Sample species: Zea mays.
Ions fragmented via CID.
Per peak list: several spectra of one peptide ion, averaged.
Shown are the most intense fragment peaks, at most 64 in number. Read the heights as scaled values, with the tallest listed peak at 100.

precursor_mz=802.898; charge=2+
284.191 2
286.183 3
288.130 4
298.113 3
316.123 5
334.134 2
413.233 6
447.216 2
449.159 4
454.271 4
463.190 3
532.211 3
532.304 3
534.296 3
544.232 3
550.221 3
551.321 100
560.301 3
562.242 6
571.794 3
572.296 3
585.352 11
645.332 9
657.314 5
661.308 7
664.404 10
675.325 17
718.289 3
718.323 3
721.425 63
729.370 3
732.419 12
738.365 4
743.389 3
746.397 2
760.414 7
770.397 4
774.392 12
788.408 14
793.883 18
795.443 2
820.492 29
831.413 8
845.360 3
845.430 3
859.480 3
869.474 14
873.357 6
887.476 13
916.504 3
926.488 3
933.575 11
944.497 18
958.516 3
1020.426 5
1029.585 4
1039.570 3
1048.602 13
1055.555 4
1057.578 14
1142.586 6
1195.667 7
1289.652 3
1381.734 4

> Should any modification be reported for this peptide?
None.

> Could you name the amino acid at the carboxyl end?
That is lysine (K).

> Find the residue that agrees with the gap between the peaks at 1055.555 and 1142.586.
The residue mass of serine (S) is 87.032, which matches the gap of 87.031.

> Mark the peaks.
585.352 y5; 732.419 y6; 869.474 y7; 1055.555 y8; 1142.586 y9; 571.794 y9++; 1289.652 y10; 645.332 y10++; 738.365 y11++; 316.123 b2; 463.190 b3; 550.221 b4; 873.357 b6; 1020.426 b7; 729.370 y11-H2O++; 298.113 b2-H2O; 532.211 b4-H2O; 718.289 b5-H2O; 288.130 a2; 845.360 a6; 793.883 precursor-H2O++; 572.296 y9++ iso1

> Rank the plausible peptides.
- EWFSWHFPELVK (prob. 0.99)

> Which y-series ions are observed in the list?
y5, y6, y7, y8, y9, y10 and y11.